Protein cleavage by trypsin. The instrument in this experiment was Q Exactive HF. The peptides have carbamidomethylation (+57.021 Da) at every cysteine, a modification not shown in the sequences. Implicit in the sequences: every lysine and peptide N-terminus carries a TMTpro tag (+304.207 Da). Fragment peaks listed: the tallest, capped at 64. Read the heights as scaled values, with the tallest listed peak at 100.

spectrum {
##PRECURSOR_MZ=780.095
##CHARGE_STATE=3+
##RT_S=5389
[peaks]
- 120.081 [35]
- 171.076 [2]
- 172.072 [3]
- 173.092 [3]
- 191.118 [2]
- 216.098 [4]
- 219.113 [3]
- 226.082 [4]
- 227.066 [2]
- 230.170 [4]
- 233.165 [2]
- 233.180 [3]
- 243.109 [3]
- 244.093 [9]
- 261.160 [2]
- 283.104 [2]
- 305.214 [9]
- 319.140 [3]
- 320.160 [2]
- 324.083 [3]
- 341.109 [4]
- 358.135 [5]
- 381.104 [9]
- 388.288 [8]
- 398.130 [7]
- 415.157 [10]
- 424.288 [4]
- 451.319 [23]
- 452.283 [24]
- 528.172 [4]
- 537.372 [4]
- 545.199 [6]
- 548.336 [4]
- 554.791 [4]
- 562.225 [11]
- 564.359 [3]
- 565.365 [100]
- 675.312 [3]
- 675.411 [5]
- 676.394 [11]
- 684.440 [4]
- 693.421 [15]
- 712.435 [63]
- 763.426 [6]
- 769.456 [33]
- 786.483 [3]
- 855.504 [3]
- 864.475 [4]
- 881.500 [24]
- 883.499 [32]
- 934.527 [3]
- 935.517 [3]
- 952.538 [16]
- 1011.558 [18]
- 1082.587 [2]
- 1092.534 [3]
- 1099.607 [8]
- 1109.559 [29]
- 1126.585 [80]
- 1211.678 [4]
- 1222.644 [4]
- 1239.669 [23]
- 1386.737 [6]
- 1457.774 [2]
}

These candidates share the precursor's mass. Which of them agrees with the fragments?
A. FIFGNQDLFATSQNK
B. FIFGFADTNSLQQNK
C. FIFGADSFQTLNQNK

Best fit: A

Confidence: 99%
Assigned peaks: 120.081 = immonium F, 172.072 = int. GN, 173.092 = int. AT, 191.118 = int. FA-CO, 216.098 = int. SQ, 219.113 = int. FA, 233.165 = int. IF-CO, 243.109 = int. NQ, 244.093 = int. QD, 261.160 = int. IF, 305.214 = cleaved tag, 319.140 = int. FGN, 320.160 = int. FAT, 358.135 = int. NQD, 415.157 = int. GNQD, 424.288 = a1, 451.319 = y1, 452.283 = b1, 537.372 = a2, 548.336 = y2-NH3, 565.365 = b2, 675.411 = y3-H2O, 676.394 = y3-NH3, 684.440 = a3, 693.421 = y3, 712.435 = b3, 763.426 = y4-NH3, 769.456 = b4, 855.504 = a5, 864.475 = y5-NH3, 881.500 = y5, 883.499 = b5, 934.527 = y6-H2O, 935.517 = y6-NH3, 952.538 = y6, 1011.558 = b6, 1082.587 = y7-NH3, 1099.607 = y7, 1109.559 = b7-NH3, 1126.585 = b7, 1211.678 = a8, 1222.644 = b8-NH3, 1239.669 = b8, 1386.737 = b9, 1457.774 = b10